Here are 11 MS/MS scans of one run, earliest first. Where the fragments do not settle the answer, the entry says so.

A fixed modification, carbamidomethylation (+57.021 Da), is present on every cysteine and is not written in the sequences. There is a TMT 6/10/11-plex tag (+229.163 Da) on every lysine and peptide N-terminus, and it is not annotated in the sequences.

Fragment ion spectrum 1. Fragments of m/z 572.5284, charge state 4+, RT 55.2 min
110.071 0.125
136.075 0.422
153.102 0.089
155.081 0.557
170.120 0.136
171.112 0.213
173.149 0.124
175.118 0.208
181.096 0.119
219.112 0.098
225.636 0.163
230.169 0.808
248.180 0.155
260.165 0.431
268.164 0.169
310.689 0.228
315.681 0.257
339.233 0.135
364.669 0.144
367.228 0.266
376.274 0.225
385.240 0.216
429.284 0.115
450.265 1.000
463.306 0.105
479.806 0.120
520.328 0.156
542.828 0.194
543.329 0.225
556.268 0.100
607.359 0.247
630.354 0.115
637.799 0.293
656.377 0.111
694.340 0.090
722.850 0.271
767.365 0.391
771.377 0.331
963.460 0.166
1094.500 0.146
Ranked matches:
#1 HT[+79.9663]PTPGIYMGRPTYGSSR: 0.95
Modifications: phosphorylation on T2; Elemental formula: C94[13C]4H153N27[15N]O31PS; Explained intensity: 63%; Cleavages seen: 8 of 17; From protein: Transformer-2 protein homolog beta (TRA2B, P62995); Peptide ends: one end was not made by the enzyme
Fragment assignments: {"450.265": "b2-H3PO4+", "230.169": "cleaved tag", "155.081": "PG internal", "136.075": "imm Y", "767.365": "y7+", "771.377": "y14++", "637.799": "y11++", "722.850": "y13++", "367.228": "b1+", "171.112": "GI internal", "175.118": "y1+", "268.164": "PGI internal", "963.460": "y9-NH3+", "225.636": "b2-H3PO4++", "1094.500": "y10-NH3+", "364.669": "b4-H2O++", "339.233": "a1+", "110.071": "imm H", "556.268": "y10++", "694.340": "y12++"}

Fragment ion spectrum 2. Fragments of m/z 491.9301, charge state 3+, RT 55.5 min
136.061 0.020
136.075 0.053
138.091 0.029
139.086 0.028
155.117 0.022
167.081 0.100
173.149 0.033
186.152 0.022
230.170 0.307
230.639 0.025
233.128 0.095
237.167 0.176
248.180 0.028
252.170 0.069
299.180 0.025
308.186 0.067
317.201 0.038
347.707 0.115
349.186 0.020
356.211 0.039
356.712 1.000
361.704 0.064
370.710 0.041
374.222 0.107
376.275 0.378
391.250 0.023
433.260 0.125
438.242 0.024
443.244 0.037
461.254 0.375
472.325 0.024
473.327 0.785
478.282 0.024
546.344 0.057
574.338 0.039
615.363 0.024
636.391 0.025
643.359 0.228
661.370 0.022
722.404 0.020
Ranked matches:
#1 SGSIS[+79.9663]PYPK: 0.98
Modifications: phosphorylation on S5; Elemental formula: C58[13C]8H107N12[15N]2O21P; Explained intensity: 59%; Cleavages seen: 7 of 8; From protein: Serine/arginine repetitive matrix protein 2 (SRRM2, Q9UQ35); Peptide ends: one end was not made by the enzyme
Fragment assignments: {"473.327": "y2+", "376.275": "y1+", "461.254": "b3+", "230.170": "cleaved tag", "643.359": "b5-H3PO4+", "237.167": "y2++", "433.260": "a3+", "374.222": "b2+", "546.344": "a4+", "136.075": "imm Y", "574.338": "b4+", "356.211": "b2-H2O+", "317.201": "b1+", "443.244": "b3-H2O+", "636.391": "y3+"}

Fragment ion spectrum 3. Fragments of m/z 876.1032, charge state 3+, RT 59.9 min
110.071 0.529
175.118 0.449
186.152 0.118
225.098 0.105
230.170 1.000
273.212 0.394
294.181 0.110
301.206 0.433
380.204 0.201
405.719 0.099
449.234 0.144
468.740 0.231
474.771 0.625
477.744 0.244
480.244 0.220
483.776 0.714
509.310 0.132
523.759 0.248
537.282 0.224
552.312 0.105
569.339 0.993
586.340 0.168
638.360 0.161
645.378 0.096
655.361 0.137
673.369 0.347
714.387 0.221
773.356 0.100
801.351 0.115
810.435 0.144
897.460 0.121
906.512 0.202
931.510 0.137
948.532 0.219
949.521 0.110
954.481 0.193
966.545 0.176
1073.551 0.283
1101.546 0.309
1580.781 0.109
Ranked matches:
#1 APSTSHSGFPPVAN[+0.9840]GPRS[+79.9663]PPSLR: 0.90
Modifications: deamidation on N14 and phosphorylation on S18; Elemental formula: C109[13C]4H178N32[15N]O37P; Explained intensity: 79%; Cleavages seen: 10 of 22; From protein: Microtubule-associated protein 1S (MAP1S, Q66K74)
Fragment assignments: {"230.170": "cleaved tag", "569.339": "y5+", "474.771": "y9-H3PO4++", "110.071": "imm H", "175.118": "y1+", "301.206": "b1+", "273.212": "a1+", "673.369": "b5+", "1101.546": "b9+", "1073.551": "a9+", "523.759": "y9++", "477.744": "b8++", "468.740": "b8-H2O++", "714.387": "y14-H3PO4++", "480.244": "PPVAN[+0.9840] internal", "948.532": "y9-H3PO4+", "954.481": "b8+", "586.340": "b4+", "638.360": "y6-H3PO4+", "449.234": "b7++", "810.435": "b6+", "655.361": "b5-H2O+", "897.460": "b7+", "294.181": "PPV internal", "1580.781": "b14+", "225.098": "SH internal", "552.312": "y5-NH3+", "405.719": "b6++", "645.378": "a5+"}

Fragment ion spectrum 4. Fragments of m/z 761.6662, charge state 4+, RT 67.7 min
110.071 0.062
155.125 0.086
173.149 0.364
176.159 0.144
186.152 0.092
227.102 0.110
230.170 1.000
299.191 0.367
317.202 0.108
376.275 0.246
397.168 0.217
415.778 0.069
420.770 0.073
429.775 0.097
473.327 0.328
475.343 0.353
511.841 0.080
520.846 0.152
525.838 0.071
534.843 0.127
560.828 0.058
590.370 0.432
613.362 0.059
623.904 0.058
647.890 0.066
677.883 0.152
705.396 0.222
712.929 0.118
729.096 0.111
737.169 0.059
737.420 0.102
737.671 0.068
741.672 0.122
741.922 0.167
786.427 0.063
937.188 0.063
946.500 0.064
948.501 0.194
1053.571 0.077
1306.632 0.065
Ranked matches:
#1 SPSKPLPEVTDEY[+79.9663]KN[+0.9840]DVK: 0.75
#2 S[+79.9663]PSKPLPEVTDEYKNDVK with an M+1 precursor: 0.10
#3 something else: 0.15
From protein: Lupus La protein (SSB, P05455)
Fragment assignments, taking the likeliest candidate: {"230.170": "cleaved tag", "590.370": "y3+", "475.343": "y2+", "376.275": "y1+", "705.396": "y4+", "534.843": "b6++", "317.202": "b1+", "737.420": "parent-H3PO4++++ M+1", "429.775": "b4++", "420.770": "b4-H2O++", "525.838": "b6-H2O++", "737.671": "parent-H3PO4++++ M+2", "647.890": "b8++", "737.169": "parent-H3PO4++++"}

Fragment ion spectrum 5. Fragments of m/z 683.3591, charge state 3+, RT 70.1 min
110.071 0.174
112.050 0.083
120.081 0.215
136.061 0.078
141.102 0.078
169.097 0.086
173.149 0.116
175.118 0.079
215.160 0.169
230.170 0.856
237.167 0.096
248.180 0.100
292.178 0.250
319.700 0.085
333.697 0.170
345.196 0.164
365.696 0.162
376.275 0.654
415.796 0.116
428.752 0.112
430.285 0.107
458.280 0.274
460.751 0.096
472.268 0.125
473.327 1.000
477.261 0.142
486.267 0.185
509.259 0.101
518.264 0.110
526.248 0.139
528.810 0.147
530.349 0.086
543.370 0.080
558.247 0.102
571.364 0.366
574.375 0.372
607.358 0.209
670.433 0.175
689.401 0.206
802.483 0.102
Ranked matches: unassigned

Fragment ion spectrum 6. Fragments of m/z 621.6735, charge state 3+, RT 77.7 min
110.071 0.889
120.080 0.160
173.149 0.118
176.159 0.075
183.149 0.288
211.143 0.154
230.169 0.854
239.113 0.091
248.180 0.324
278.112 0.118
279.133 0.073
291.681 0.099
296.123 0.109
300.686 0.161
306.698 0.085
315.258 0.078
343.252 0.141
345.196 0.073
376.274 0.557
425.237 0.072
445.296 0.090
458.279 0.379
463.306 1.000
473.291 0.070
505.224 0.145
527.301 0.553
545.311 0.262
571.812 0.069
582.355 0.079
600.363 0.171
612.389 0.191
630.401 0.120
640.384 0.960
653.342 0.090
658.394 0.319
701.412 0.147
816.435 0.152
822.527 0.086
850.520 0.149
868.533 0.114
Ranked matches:
#1 LDS[+79.9663]LPLVDTHSK: 0.98
Modifications: phosphorylation on S3; Elemental formula: C74[13C]8H138N17[15N]2O27P; Explained intensity: 73%; Cleavages seen: 7 of 11; From protein: Vimentin (VIM, P08670); Peptide ends: one end was not made by the enzyme
Fragment assignments: {"463.306": "y2+", "640.384": "b4-H3PO4+", "110.071": "imm H", "230.169": "cleaved tag", "376.274": "y1+", "527.301": "b3-H3PO4+", "458.279": "b2+", "183.149": "LP-CO internal", "600.363": "y3+", "300.686": "y3++", "211.143": "LP internal", "816.435": "y5+", "850.520": "b6-H3PO4+", "701.412": "y4+", "343.252": "b1+", "291.681": "y3-H2O++", "239.113": "TH internal", "445.296": "y2-H2O+", "582.355": "y3-H2O+", "315.258": "a1+", "425.237": "PLVD internal"}

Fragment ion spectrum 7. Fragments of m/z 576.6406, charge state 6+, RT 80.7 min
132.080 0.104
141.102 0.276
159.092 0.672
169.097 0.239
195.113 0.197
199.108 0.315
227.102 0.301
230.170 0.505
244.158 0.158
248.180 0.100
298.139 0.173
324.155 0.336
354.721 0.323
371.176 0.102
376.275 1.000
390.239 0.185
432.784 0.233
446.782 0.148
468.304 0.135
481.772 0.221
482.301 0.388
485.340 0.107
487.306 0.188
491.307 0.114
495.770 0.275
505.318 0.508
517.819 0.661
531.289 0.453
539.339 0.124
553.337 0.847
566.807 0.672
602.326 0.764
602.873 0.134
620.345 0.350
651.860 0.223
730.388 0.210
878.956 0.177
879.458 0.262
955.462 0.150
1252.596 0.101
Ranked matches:
#1 VRPGS[+79.9663]ALAAAVAPPEPAEPVRDVSWDEK with an M+2 precursor: 0.90
Modifications: phosphorylation on S5; Elemental formula: C145[13C]8H245N38[15N]2O48P; Explained intensity: 89%; Cleavages seen: 11 of 27; From protein: G protein-regulated inducer of neurite outgrowth 1 (GPRIN1, Q7Z2K8)
Fragment assignments: {"376.275": "y1+", "553.337": "b10-H3PO4++", "602.326": "b10++", "566.807": "b9++", "159.092": "imm W", "517.819": "b9-H3PO4++", "505.318": "y2+", "230.170": "cleaved tag", "531.289": "b8++", "482.301": "b8-H3PO4++", "620.345": "y3+", "324.155": "PPE internal", "354.721": "b5-H3PO4++", "199.108": "PE-CO internal", "227.102": "PE internal", "141.102": "AP-CO internal", "495.770": "b7++", "879.458": "y13++ M+1", "169.097": "AP internal", "651.860": "b11++", "730.388": "y10++", "195.113": "PP internal", "487.306": "y2-H2O+", "390.239": "b6-H3PO4++", "878.956": "y13++", "298.139": "EPA internal", "244.158": "y2-H2O++", "446.782": "b7-H3PO4++", "602.873": "b11-H3PO4++", "485.340": "b2+"}

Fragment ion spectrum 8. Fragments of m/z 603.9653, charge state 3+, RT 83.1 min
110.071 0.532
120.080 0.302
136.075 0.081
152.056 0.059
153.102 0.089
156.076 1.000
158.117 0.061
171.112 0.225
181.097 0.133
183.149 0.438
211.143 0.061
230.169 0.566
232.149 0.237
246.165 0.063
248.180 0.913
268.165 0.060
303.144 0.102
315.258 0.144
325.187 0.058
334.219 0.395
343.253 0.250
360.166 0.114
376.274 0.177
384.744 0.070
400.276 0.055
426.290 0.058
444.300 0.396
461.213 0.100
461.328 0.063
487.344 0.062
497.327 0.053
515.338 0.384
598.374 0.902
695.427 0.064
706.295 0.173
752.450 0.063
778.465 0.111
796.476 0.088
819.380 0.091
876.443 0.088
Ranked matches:
#1 LTAT[+79.9663]PTPLGGMTGFH: 0.90
#2 LTATPT[+79.9663]PLGGMTGFH: 0.05
Positional isomers that this scan does not fully resolve.
Modifications: phosphorylation on T4; Elemental formula: C75[13C]4H126N18[15N]O25PS; Explained intensity: 71%; Cleavages seen: 9 of 14; From protein: Splicing factor 3B subunit 1 (SF3B1, O75533); Peptide ends: one end was not made by the enzyme
Fragment assignments, taking the likeliest candidate: {"156.076": "y1+", "598.374": "b4-H3PO4+", "230.169": "cleaved tag", "110.071": "imm H", "183.149": "PL-CO internal", "444.300": "b2+", "515.338": "b3+", "120.080": "imm F", "343.253": "b1+", "171.112": "LG internal", "706.295": "y7+", "315.258": "a1+", "360.166": "y3+", "303.144": "y2+", "461.213": "y4+", "819.380": "y8+", "876.443": "b6-H2O+", "796.476": "b6-H3PO4+", "695.427": "b5-H3PO4+", "487.344": "a3+", "211.143": "PL internal", "268.165": "PLG internal", "426.290": "b2-H2O+", "325.187": "PLGG internal", "497.327": "b3-H2O+"}

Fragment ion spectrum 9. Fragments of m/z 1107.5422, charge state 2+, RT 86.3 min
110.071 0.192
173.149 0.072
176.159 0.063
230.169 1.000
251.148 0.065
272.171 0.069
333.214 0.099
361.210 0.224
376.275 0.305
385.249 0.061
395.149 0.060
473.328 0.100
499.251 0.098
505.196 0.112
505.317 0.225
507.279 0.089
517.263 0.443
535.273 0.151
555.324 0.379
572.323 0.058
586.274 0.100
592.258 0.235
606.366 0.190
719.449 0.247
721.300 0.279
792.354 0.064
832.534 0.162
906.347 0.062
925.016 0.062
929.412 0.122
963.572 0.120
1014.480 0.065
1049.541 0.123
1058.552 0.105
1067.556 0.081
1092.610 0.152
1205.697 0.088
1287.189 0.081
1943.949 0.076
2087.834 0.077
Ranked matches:
#1 MSS[+79.9663]PCHIEMILTEK: 0.90
#2 MS[+79.9663]SPCHIEMILTEK: 0.05
Positional isomers that this scan does not fully resolve.
Modifications: phosphorylation on S3; Elemental formula: C86[13C]8H159N20[15N]2O30PS3; Explained intensity: 58%; Cleavages seen: 9 of 13; From protein: Large ribosomal subunit protein uL22 (RPL17, P18621); Peptide ends: one end was not made by the enzyme
Fragment assignments, taking the likeliest candidate: {"230.169": "cleaved tag", "517.263": "b3-H3PO4+", "376.275": "y1+", "719.449": "y4+", "505.317": "y2+", "361.210": "b1+", "110.071": "imm H", "606.366": "y3+", "832.534": "y5+", "1092.610": "y7+", "963.572": "y6+", "1058.552": "parent-H3PO4++", "333.214": "a1+", "1205.697": "y8+", "251.148": "HI internal", "395.149": "PCH internal"}

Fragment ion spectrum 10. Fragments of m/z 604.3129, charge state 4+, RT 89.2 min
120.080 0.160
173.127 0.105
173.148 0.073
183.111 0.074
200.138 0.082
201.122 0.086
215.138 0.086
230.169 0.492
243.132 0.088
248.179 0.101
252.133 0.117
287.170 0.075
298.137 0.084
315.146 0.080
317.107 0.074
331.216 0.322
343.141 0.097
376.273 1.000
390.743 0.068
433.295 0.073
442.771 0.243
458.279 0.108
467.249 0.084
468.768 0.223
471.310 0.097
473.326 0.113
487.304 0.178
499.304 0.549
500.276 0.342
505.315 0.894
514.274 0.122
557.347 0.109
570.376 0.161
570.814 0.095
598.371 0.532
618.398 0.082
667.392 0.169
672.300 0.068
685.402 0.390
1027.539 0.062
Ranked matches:
#1 TPAVSIS[+79.9663]CLELSNNLEK with an M+1 precursor: 0.35
#2 TPAVSIS[+79.9663]CLELSN[+0.9840]NLEK: 0.35
#3 TPAVSIS[+79.9663]CLELSNN[+0.9840]LEK: 0.25
The 1 Da shift has two readings: isotope or deamidation.
From protein: Proton-coupled zinc antiporter SLC30A1 (SLC30A1, Q9Y6M5)
Fragment assignments, taking the likeliest candidate: {"376.273": "y1+", "505.315": "y2+", "499.304": "b3+", "598.371": "b4+", "230.169": "cleaved tag", "685.402": "b5+", "331.216": "b1+", "487.304": "y2-H2O+", "667.392": "b5-H2O+", "570.376": "a4+", "173.127": "SI-CO internal", "471.310": "a3+", "243.132": "LE internal", "201.122": "SI internal", "215.138": "LE-CO internal", "618.398": "y3+", "183.111": "SI-H2O internal", "1027.539": "b8-H3PO4+"}

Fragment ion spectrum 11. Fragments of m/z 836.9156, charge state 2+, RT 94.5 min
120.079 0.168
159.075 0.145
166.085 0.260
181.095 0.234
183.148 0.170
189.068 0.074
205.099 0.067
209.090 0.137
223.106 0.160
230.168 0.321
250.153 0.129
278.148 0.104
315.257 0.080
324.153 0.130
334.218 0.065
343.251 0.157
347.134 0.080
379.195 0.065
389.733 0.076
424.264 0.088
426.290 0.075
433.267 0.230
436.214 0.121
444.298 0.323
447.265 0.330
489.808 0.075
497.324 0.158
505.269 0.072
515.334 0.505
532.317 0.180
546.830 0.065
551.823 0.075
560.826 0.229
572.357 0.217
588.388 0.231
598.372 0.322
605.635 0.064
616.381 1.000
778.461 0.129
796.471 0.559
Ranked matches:
#1 LTATPT[+79.9663]PLGGMTGF: 0.99
Modifications: phosphorylation on T6; Elemental formula: C69[13C]4H119N15[15N]O24PS; Explained intensity: 62%; Cleavages seen: 7 of 13; From protein: Splicing factor 3B subunit 1 (SF3B1, O75533); Peptide ends: one end was not made by the enzyme
Fragment assignments: {"616.381": "b4+", "796.471": "b6-H3PO4+", "515.334": "b3+", "444.298": "b2+", "598.372": "b4-H2O+", "230.168": "cleaved tag", "166.085": "y1+", "588.388": "a4+", "120.079": "imm F", "223.106": "y2+", "497.324": "b3-H2O+", "343.251": "b1+", "159.075": "TG internal", "324.153": "y3+", "347.134": "GGMT internal", "315.257": "a1+", "426.290": "b2-H2O+", "189.068": "GM internal"}

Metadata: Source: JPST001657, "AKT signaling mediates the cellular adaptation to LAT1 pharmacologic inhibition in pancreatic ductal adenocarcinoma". Sampled organism(s): Homo sapiens. The study asks how pancreatic cancer cells adapt to pharmacologic inhibition of the amino acid transporter LAT1. MIA PaCa-2 cells were treated with the LAT1 inhibitor JPH203, and a second experiment combined it with the AKT inhibitor MK-2206. Each experiment is one TMT-multiplexed set: the phosphoproteomics set was enriched by IMAC and run as several fractions, and the combination set was run as two runs. The digestion used trypsin. Data were collected on Q Exactive.